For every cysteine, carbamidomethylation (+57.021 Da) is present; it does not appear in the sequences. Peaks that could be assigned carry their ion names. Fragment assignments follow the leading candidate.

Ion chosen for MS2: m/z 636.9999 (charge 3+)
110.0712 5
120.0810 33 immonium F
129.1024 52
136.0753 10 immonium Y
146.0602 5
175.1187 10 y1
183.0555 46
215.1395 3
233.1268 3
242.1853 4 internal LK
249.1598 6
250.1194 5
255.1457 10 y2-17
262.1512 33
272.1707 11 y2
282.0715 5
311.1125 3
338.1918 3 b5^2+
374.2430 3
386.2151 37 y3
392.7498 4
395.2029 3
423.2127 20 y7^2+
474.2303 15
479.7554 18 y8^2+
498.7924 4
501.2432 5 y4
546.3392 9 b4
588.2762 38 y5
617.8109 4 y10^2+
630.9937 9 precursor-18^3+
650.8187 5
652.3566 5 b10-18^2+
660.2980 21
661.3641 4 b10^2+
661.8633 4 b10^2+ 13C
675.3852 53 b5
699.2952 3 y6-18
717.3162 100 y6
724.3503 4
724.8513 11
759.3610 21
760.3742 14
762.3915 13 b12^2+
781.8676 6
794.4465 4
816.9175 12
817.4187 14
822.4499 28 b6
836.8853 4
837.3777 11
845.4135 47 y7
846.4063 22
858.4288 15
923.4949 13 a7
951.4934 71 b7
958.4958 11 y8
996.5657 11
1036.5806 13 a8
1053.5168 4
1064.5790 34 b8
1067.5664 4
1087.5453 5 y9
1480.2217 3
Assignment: RYLIEFELKESDNPR (0.99)
Share of listed intensity explained: 62% | Bond coverage: 11 of 14 | Source protein: GTPase-activating protein and VPS9 domain-containing protein 1 (GAPVD1, Q14C86) | Location: 154-168 | Taxon: Homo sapiens | Precursor neutral mass: 1907.978 Da

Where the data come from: The sample material stems from Homo sapiens. Fragmentation: HCD.